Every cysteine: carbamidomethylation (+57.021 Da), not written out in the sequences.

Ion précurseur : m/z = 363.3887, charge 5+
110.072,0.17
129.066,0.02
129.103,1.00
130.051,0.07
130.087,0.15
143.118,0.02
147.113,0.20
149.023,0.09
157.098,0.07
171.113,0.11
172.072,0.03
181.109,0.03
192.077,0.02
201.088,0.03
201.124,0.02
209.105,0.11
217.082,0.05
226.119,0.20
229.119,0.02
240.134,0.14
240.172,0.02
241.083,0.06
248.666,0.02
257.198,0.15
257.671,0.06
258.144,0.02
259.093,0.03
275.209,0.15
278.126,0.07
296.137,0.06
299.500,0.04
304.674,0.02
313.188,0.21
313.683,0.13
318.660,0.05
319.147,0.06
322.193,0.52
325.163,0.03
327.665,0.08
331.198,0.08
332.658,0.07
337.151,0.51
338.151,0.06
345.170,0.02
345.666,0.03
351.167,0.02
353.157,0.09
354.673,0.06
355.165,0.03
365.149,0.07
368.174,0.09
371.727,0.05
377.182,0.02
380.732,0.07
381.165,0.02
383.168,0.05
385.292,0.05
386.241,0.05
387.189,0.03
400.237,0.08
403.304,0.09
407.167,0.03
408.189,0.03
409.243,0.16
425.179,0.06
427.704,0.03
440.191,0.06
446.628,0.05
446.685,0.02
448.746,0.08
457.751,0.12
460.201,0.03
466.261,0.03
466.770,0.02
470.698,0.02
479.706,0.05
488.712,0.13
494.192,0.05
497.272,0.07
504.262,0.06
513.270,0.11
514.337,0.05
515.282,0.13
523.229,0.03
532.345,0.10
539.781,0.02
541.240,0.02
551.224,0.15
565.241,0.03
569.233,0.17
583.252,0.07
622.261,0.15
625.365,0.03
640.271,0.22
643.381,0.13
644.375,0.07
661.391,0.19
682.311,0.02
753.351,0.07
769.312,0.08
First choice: LGSAHSEAENGVEEKKK - very strong
PTMs: none
Theoretical neutral mass: 1811.9014 Da
Intensity explained: 53%
Bonds covered: 12 of 16
From protein: GRAM domain-containing protein 2B (GRAMD2B, Q96HH9)
Position in protein: 24-40
Protein's organism: Homo sapiens
Measured neutral mass: 1811.907 Da
Order taken from the database: L1-G2, A4-E7
Matched peaks: 147.113 = y1 +K, 275.209 = y2 +K, 403.304 = y3 +K, 532.345 = y4 +E, 661.391 = y5 +E, 331.198 = y5^2, 380.732 = y6^2 +V, 409.243 = y7^2 +G, 466.261 = y8^2 +N, 171.113 = b2 +LG, 258.144 = b3 +S, 682.311 = b7, 753.351 = b8 +A, 377.182 = b8^2, 129.103 = y1-H2O, 130.087 = y1-NH3, 257.198 = y2-H2O, 385.292 = y3-H2O, 514.337 = y4-H2O, 257.671 = y4-H2O^2, 643.381 = y5-H2O, 322.193 = y5-H2O^2, 371.727 = y6-H2O^2, 400.237 = y7-H2O^2, 457.751 = y8-NH3^2, 240.134 = b3-H2O, 332.658 = b7-H2O^2, 368.174 = b8-H2O^2, 143.118 = a2, 278.126 = int. SAH-H2O, 296.137 = int. SAH, 353.157 = int. GSAH, 383.168 = int. SAHS, 386.241 = int. EKK, 387.189 = int. EEK, 425.179 = int. AHSE, 515.282 = int. EEKK, 110.072 = imm. H

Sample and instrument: The specimen is from Homo sapiens. The digesting enzyme was trypsin. The data were collected using HCD fragmentation.